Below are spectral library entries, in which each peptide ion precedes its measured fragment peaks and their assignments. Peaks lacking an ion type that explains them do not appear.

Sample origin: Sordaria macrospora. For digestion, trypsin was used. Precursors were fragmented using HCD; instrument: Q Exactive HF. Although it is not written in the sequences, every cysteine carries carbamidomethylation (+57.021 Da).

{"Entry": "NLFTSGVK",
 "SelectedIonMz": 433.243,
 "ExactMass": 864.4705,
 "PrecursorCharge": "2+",
 "mzs": [72.082,84.082,86.097,87.056,120.081,129.103,130.087,147.113,200.140,221.129,228.135,231.113,246.181,249.123,303.203,345.176,390.237,393.177,491.285,638.353],
 "intensities": [9,9,48,5,29,15,12,22,100,4,9,4,5,3,11,7,18,2,27,39],
 "ann": ["Imm-V","Imm-K-NH3","Imm-L/I","a1+","Imm-F","y1-H2O+","y1-NH3+","y1+","a2+","int. FT-CO","b2+","int. FT-H2O","y2+","int. FT","y3+","int. TSGV","y4+","int. FTSG","y5+","y6+"]}
Match probability: 0.99

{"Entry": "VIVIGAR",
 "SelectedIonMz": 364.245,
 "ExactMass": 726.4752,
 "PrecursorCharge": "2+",
 "mzs": [72.082,86.097,112.087,158.093,175.119,185.165,213.160,229.129,270.183,286.152,303.178,312.229,399.236,416.263,498.303,515.331,628.413],
 "intensities": [47,75,1,7,20,100,37,1,2,13,20,2,2,25,3,64,5],
 "ann": ["Imm-V","Imm-L/I","Imm-R-NH3","y1-NH3+","y1+","a2+","b2+","y2-NH3+","int. VIG","y3-NH3+","y3+","b3+","y4-NH3+","y4+","y5-NH3+","y5+","y6+"]}
Match probability: 0.99

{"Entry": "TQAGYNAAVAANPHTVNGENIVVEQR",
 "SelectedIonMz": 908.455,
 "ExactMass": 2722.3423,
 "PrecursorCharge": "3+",
 "mzs": [207.122,212.102,230.114,235.119,242.149,257.124,301.151,303.177,356.193,358.171,406.173,420.188,432.218,503.227,531.289,630.356,796.403,796.902,857.481,1043.540,1157.593,1256.658,1357.697,1494.753,1591.809,1705.842,1776.874,1847.916],
 "intensities": [4,13,100,22,5,17,28,26,5,7,15,4,17,6,13,12,6,7,5,14,41,31,37,7,67,15,15,12],
 "ann": ["int. PH-CO","b2-H2O+","b2+","int. PH","int. AAV","int. QAG","b3+","y2+","int. NAAV","b4+","int. AGYN","int. QAGY","y3+","b5-H2O+","y4+","y5+","y14++","y14++ M+1","y7+","y9+","y10+","y11+","y12+","y13+","y14+","y15+","y16+","y17+"]}
Match probability: 0.99